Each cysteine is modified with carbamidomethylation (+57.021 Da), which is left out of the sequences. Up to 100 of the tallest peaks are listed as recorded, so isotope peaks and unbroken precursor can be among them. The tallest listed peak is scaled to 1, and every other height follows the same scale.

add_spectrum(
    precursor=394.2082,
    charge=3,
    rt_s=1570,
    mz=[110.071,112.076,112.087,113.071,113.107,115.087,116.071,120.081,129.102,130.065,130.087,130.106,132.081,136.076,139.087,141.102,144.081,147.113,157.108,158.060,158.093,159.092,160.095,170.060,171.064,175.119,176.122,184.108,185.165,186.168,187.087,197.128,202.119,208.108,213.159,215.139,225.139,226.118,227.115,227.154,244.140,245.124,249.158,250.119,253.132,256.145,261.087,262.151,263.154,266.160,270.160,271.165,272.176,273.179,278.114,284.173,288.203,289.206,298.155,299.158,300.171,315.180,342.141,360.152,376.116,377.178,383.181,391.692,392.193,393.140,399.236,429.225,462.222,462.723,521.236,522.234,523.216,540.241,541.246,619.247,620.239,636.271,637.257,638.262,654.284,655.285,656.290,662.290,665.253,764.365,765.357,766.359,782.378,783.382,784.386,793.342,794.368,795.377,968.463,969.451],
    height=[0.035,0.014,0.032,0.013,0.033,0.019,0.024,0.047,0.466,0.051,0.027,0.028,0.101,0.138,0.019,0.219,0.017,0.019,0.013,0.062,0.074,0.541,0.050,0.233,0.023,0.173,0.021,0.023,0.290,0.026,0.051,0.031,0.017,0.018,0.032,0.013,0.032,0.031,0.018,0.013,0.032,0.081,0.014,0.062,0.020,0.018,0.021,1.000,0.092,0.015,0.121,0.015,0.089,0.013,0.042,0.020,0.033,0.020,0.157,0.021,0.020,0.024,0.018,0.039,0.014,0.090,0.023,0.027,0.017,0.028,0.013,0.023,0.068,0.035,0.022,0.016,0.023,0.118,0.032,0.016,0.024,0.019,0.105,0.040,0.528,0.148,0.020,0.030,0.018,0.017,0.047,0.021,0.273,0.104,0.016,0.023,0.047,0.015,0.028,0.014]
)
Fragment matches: y1 175.119, y2 262.151, y3 377.178, y4 540.241, y5 654.284, y6 782.378, y6++ 391.692, y7 968.463, b2 213.159, b3 399.236, y1-H2O 157.108, y1-NH3 158.093, y2-H2O 244.140, y2-NH3 245.124, y3-NH3 360.152, y4-H2O 522.234, y4-NH3 523.216, y5-H2O 636.271, y5-NH3 637.257, y6-H2O 764.365, y6-NH3 765.357, y6-NH3++ 383.181, a2 185.165, internal-NY-CO 250.119, internal-LW-CO 272.176, internal-NY 278.114, internal-LW 300.171, internal-WK 315.180, internal-NYD 393.140, internal-WKN 429.225, internal-KNYD 521.236, immonium R-NH3 112.087, immonium Y 136.076, immonium W 159.092, immonium W 13C 160.095, y1 13C 176.122, a2 13C 186.168, y2 13C 263.154, internal-LW-CO 13C 273.179, y6++ 13C 392.193, y4 13C 541.246, y5-NH3 13C 638.262, y5 13C 655.285, y5 13C2 656.290, y6-NH3 13C 766.359, y6 13C 783.382, y6 13C2 784.386
Sequence: VLWKNYDSR
Assignment confidence: 0.99
Other possibilities: none in contention
Mods: none
Molecular formula: C54H81N15O15
Precursor error: -0.7 ppm
Share of listed intensity explained: 65%
Cleavages seen: 7 of 8
Order taken from the database: V1-L2

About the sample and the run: Sample details: run type: standard. Method used for fragmentation: HCD. These are synthetic peptides, not a digest.